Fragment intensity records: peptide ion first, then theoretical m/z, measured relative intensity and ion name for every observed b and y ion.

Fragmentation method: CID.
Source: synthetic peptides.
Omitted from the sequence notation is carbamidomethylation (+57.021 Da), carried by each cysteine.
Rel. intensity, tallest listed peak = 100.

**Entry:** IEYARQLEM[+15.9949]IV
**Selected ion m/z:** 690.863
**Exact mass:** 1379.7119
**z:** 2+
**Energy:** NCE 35
231.17 / 2% y2, 243.13 / 2% b2, 317.17 / 1% b5²⁺, 378.21 / 4% y3, 381.20 / 1% b6²⁺
406.20 / 1% b3, 477.23 / 1% b4, 488.27 / 19% y8²⁺, 502.26 / 1% b8²⁺, 507.25 / 3% y4
569.80 / 4% y9²⁺, 575.78 / 100% b9²⁺, 620.33 / 1% y5, 632.32 / 28% b10²⁺, 634.32 / 1% y10²⁺
748.39 / 1% y6, 761.39 / 3% b6, 874.48 / 12% b7, 904.49 / 1% y7, 975.53 / 2% y8
1003.52 / 10% b8, 1138.59 / 3% y9, 1150.56 / 11% b9, 1263.64 / 1% b10, 1267.64 / 1% y10

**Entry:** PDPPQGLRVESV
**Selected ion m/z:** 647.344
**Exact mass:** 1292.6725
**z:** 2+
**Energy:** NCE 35
205.12 / 1% y2, 213.09 / 1% b2, 310.14 / 1% b3, 334.16 / 1% y3, 380.22 / 1% y7²⁺
407.19 / 1% b4, 431.23 / 1% b8²⁺, 433.23 / 1% y4, 444.25 / 1% y8²⁺, 480.77 / 1% b9²⁺
492.78 / 2% y9²⁺, 535.25 / 1% b5, 541.30 / 100% y10²⁺, 545.29 / 3% b10²⁺, 588.80 / 1% b11²⁺
589.33 / 2% y5, 592.27 / 1% b6, 598.82 / 1% y11²⁺, 702.41 / 1% y6, 705.36 / 1% b7
759.44 / 1% y7, 861.46 / 1% b8, 887.49 / 1% y8, 960.53 / 1% b9, 984.55 / 2% y9
1081.60 / 3% y10, 1089.57 / 1% b10, 1176.60 / 1% b11, 1196.63 / 1% y11

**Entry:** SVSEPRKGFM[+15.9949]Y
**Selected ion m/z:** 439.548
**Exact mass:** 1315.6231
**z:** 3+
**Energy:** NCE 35
182.08 / 10% y1, 187.11 / 55% b2, 274.14 / 2% b3, 329.12 / 1% y2, 331.15 / 1% y5²⁺
403.18 / 8% b4, 409.20 / 3% y6²⁺, 421.23 / 16% b8²⁺, 457.73 / 100% y7²⁺, 476.18 / 1% y3
494.76 / 1% b9²⁺, 500.24 / 1% b5, 522.25 / 8% y8²⁺, 568.28 / 8% b10²⁺, 615.30 / 9% y10²⁺
656.34 / 1% b6, 661.30 / 1% y5, 784.43 / 1% b7, 817.40 / 1% y6, 914.46 / 1% y7
1043.50 / 1% y8

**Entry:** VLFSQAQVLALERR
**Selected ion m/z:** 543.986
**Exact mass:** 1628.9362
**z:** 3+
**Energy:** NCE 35
166.11 / 1% y2²⁺, 175.12 / 1% y1, 213.16 / 7% b2, 287.18 / 1% y4²⁺, 322.70 / 1% y5²⁺
331.22 / 1% y2, 360.23 / 1% b3, 428.77 / 1% y7²⁺, 447.26 / 1% b4, 460.26 / 1% y3
492.80 / 1% y8²⁺, 528.32 / 2% y9²⁺, 573.35 / 1% y4, 575.32 / 1% b5, 592.35 / 2% y10²⁺
635.86 / 13% y11²⁺, 644.38 / 1% y5, 646.36 / 1% b6, 709.40 / 100% y12²⁺, 728.42 / 1% b13²⁺
757.47 / 1% y6, 765.94 / 4% y13²⁺, 774.41 / 1% b7, 856.54 / 1% y7, 873.48 / 1% b8
1055.63 / 1% y9, 1299.73 / 1% b12

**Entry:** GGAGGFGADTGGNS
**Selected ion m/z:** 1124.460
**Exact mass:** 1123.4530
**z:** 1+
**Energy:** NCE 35
435.18 / 6% y5, 447.20 / 4% b6, 504.22 / 1% b7, 550.21 / 6% y6, 575.26 / 8% b8
621.25 / 10% y7, 678.27 / 35% y8, 690.28 / 43% b9, 791.33 / 36% b10, 825.34 / 28% y9
848.35 / 26% b11, 882.36 / 28% y10, 905.37 / 27% b12, 939.38 / 65% y11, 1010.42 / 26% y12
1019.42 / 100% b13, 1067.44 / 1% y13

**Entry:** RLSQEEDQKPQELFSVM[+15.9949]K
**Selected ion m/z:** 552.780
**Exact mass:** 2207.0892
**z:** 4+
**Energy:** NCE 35
179.12 / 1% b3²⁺, 197.11 / 4% y3²⁺, 240.63 / 7% y4²⁺, 243.15 / 4% b4²⁺, 270.19 / 13% b2
294.15 / 8% y2, 307.67 / 13% b5²⁺, 314.16 / 13% y5²⁺, 357.22 / 11% b3, 370.70 / 12% y6²⁺
372.19 / 22% b6²⁺, 393.22 / 13% y3, 404.54 / 7% b10³⁺, 408.22 / 7% y10³⁺, 429.70 / 12% b7²⁺
435.23 / 12% y7²⁺, 447.22 / 8% b11³⁺, 450.91 / 9% y11³⁺, 480.25 / 44% y4, 485.28 / 43% b4
489.25 / 16% y12³⁺, 490.24 / 60% b12³⁺, 499.25 / 32% y8²⁺, 527.93 / 77% b13³⁺, 532.26 / 56% y13³⁺
557.78 / 4% b9²⁺, 575.28 / 8% y14³⁺, 576.96 / 12% b14³⁺, 606.30 / 21% b10²⁺, 611.83 / 16% y10²⁺
614.33 / 28% b5, 627.32 / 88% y5, 646.98 / 7% y16³⁺, 670.33 / 24% b11²⁺, 675.86 / 30% y11²⁺
684.67 / 8% y17³⁺, 733.37 / 87% y12²⁺, 734.85 / 100% b12²⁺, 740.40 / 13% y6, 743.37 / 16% b6
791.40 / 66% b13²⁺, 797.89 / 36% y13²⁺, 858.40 / 4% b7, 862.41 / 8% y14²⁺, 864.93 / 8% b14²⁺
869.44 / 5% y7, 908.45 / 3% b15²⁺, 926.44 / 2% y15²⁺, 986.45 / 1% b8, 997.50 / 1% y8
1026.50 / 1% y17²⁺, 1031.50 / 1% b17²⁺, 1094.56 / 1% y9, 1114.55 / 1% b9, 1211.60 / 1% b10
1222.65 / 1% y10

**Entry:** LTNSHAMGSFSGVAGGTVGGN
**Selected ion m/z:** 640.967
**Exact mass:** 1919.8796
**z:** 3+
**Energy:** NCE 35
190.08 / 1% y2, 215.14 / 1% b2, 247.10 / 6% y3, 277.14 / 1% b5²⁺, 329.18 / 1% b3
346.17 / 1% y4, 378.18 / 1% b7²⁺, 406.69 / 1% b8²⁺, 416.21 / 1% b4, 450.21 / 4% b9²⁺
504.24 / 3% y6, 523.74 / 10% b10²⁺, 553.27 / 9% b5, 561.26 / 14% y7, 567.26 / 29% b11²⁺
595.77 / 14% b12²⁺, 624.31 / 32% b6, 632.30 / 70% y8, 680.82 / 100% b14²⁺, 731.37 / 1% y9
753.34 / 3% y17²⁺, 755.35 / 4% b7, 788.36 / 4% b17²⁺, 788.39 / 4% y10, 812.37 / 2% b8
837.90 / 13% b18²⁺, 875.42 / 2% y11, 899.40 / 2% b9, 904.41 / 1% y20²⁺, 1022.49 / 1% y12
1046.47 / 4% b10, 1109.52 / 1% y13, 1133.50 / 3% b11, 1166.54 / 1% y14, 1190.53 / 2% b12
1289.59 / 1% b13

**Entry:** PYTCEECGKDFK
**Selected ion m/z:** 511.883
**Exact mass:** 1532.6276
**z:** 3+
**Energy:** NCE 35
147.11 / 1% y1, 205.11 / 1% y3²⁺, 261.12 / 5% b2, 294.18 / 43% y2, 297.67 / 1% y5²⁺
362.17 / 2% b3, 377.68 / 2% y6²⁺, 409.21 / 1% y3, 442.20 / 2% y7²⁺, 522.20 / 1% b4
537.30 / 1% y4, 563.22 / 1% b9²⁺, 586.74 / 2% y9²⁺, 594.32 / 1% y5, 620.73 / 100% b10²⁺
637.26 / 28% y10²⁺, 651.24 / 2% b5, 694.27 / 1% b11²⁺, 718.79 / 13% y11²⁺, 754.36 / 1% y6
780.29 / 1% b6, 883.40 / 1% y7, 940.32 / 1% b7, 997.34 / 1% b8, 1012.44 / 1% y8
1125.43 / 1% b9, 1273.52 / 1% y10

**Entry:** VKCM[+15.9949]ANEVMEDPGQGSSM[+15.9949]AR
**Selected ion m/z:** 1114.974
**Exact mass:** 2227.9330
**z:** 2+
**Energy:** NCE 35
388.20 / 1% b3, 393.19 / 1% y3, 480.22 / 1% y4, 511.22 / 1% y10²⁺, 535.24 / 1% b4
567.26 / 1% y5, 575.74 / 1% y11²⁺, 606.27 / 1% b5, 624.28 / 4% y6, 641.26 / 1% y12²⁺
662.27 / 1% b11²⁺, 720.32 / 1% b6, 739.31 / 1% b13²⁺, 752.34 / 1% y7, 755.32 / 1% y14²⁺
803.34 / 1% b14²⁺, 809.36 / 1% y8, 812.34 / 1% y15²⁺, 831.85 / 1% b15²⁺, 849.36 / 4% b7
906.41 / 100% y9, 921.38 / 1% y17²⁺, 948.43 / 4% b8, 992.40 / 1% b18²⁺, 1001.39 / 2% y18²⁺
1021.44 / 9% y10, 1027.92 / 1% b19²⁺, 1065.44 / 1% y19²⁺, 1079.47 / 6% b9, 1150.48 / 5% y11
1208.51 / 7% b10, 1281.52 / 10% y12, 1323.54 / 74% b11, 1380.59 / 6% y13, 1477.61 / 1% b13
1509.63 / 2% y14, 1605.67 / 2% b14, 1623.67 / 1% y15, 1662.69 / 1% b15, 1694.71 / 1% y16
1749.72 / 1% b16, 1841.75 / 1% y17